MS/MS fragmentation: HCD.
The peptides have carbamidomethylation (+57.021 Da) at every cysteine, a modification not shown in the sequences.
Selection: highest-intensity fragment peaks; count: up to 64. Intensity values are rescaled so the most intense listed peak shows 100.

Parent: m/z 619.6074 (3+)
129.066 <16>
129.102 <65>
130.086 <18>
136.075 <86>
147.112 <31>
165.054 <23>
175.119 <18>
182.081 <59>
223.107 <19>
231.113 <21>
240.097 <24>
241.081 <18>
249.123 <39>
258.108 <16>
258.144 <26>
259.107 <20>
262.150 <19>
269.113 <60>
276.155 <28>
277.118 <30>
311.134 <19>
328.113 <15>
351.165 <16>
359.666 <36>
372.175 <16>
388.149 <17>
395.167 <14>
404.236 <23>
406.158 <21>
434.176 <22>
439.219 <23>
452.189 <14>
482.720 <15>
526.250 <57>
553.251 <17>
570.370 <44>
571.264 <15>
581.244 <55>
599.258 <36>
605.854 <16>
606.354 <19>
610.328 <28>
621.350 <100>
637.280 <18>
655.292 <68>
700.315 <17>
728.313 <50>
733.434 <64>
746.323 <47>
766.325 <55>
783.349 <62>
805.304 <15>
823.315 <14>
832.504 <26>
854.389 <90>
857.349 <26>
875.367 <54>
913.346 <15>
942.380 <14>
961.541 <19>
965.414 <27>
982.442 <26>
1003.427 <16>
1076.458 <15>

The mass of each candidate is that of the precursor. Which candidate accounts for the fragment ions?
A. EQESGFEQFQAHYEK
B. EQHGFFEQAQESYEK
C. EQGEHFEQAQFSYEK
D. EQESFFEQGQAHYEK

Best fit: B
The matched b and y ions number 4 for A, 15 for B, 7 for C and 4 for D.

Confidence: 0.99
What each peak is:
ion	m/z
y1-H2O+	129.102
y1-NH3+	130.086
imm. Y	136.075
y1+	147.112
b2-H2O+	240.097
b2-NH3+	241.081
int FE-CO	249.123
b2+	258.108
y2-H2O+	258.144
int FE-H2O	259.107
y2+	276.155
int FE	277.118
b3+	395.167
b4-H2O+	434.176
y3+	439.219
b4+	452.189
y8-H2O++	482.720
y4+	526.250
a5+	571.264
b5-H2O+	581.244
b5+	599.258
y5-H2O+	637.280
y5+	655.292
b6-H2O+	728.313
b6+	746.323
y6-NH3+	766.325
y6+	783.349
y7+	854.389
b7-H2O+	857.349
b7+	875.367
y8-NH3+	965.414
y8+	982.442
b8+	1003.427